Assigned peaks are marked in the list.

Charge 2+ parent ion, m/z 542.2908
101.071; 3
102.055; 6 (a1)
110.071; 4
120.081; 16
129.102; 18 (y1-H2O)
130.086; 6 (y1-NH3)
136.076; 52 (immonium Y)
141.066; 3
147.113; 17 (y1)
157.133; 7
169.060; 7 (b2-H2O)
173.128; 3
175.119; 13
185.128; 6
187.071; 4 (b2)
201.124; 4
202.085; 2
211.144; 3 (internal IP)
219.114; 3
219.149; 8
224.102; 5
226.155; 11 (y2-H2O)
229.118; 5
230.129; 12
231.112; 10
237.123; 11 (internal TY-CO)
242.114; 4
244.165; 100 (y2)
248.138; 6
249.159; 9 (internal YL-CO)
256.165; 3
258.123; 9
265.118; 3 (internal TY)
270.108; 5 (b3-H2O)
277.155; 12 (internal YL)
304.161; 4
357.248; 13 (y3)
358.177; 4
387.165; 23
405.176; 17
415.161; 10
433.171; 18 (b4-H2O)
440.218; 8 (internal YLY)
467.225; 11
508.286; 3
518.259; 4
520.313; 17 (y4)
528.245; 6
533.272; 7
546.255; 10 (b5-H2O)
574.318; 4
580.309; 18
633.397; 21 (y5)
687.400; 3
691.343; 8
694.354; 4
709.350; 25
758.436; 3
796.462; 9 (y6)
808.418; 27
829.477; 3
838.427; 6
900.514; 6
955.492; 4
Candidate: EGTYLYIPK [99%]
Mods: none
Molecular formula: C52H78N10O15
Precursor mass error: +2.1 ppm
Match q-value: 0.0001
Protein match: YcgL domain-containing protein VC_1957 (VC_1957, Q9KQP1)
Taxon: Vibrio cholerae
Measured neutral mass: 1082.567 Da

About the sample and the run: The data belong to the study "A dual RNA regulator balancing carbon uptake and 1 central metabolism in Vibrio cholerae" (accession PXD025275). The material is from Vibrio cholerae O1 biovar El Tor str. N16961. Sample details: material: cell lysate immunoprecipitate; genotype: wild type with empty vector control; treatment: anti-FLAG pull-down; medium: LB; time: mid-log phase. The digestion used trypsin. The fragmentation method was HCD, and the measurements were made on Q Exactive Plus.